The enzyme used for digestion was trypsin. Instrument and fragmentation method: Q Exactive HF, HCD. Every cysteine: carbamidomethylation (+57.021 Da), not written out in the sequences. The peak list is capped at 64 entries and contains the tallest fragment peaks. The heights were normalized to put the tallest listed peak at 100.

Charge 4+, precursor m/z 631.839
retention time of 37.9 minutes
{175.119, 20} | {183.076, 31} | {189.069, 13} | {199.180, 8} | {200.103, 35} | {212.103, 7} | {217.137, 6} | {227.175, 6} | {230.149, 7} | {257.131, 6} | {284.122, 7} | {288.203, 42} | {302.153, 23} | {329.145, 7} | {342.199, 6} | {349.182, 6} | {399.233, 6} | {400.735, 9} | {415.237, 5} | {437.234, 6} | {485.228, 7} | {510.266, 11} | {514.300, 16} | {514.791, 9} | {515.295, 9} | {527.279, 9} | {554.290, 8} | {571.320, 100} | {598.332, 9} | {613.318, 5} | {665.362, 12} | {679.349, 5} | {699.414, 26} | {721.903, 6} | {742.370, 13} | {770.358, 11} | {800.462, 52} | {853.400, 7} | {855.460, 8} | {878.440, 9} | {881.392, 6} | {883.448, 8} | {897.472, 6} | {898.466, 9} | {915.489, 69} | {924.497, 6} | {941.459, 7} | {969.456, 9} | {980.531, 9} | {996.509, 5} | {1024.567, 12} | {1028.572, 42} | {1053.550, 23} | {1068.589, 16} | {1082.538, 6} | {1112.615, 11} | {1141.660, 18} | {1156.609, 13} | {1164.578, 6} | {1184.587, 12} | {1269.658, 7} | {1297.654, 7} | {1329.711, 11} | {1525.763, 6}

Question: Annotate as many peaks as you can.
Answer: 175.119 y1 +R | 288.203 y2 +I | 514.300 y4 +PE | 571.320 y5 +G | 699.414 y6 +K | 800.462 y7 +T | 400.735 y7^2 | 915.489 y8 +D | 1028.572 y9 +L | 514.791 y9^2 | 1141.660 y10 +L | 1329.711 y12 +GM | 665.362 y12^2 | 721.903 y13^2 +L | 200.103 b2 +AQ | 329.145 b3 +E | 598.332 b5 +LR | 969.456 b8 +PNC | 485.228 b8^2 | 1082.538 b9 +L | 399.233 y3-H2O | 554.290 y5-NH3 | 897.472 y8-H2O | 898.466 y8-NH3 | 183.076 b2-NH3 | 941.459 a8 | 189.069 GM internal | 199.180 LL-CO internal | 212.103 PN internal | 227.175 LL internal | 230.149 TK internal | 284.122 GPE internal | 302.153 LGM internal | 342.199 LLD internal | 415.237 LLGM internal | 515.295 y9^2 iso1

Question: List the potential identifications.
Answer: AQELRPNCLLGMLLDTKGPEIR
Probability correct: 0.99
Alternatives: none close

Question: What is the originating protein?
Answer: Pyruvate kinase (PF3D7_0626800, C6KTA4), residues 88 to 109.

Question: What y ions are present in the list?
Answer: y1, y2, y4, y5, y6, y7, y8, y9, y10, y12 and y13.

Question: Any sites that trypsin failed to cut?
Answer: Cleavage was missed after K17, for a total of 1.

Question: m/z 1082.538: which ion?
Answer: The peak at m/z 1082.538 comes from b9, that is, the first 9 residues (AQELRPNCL), charge 1+.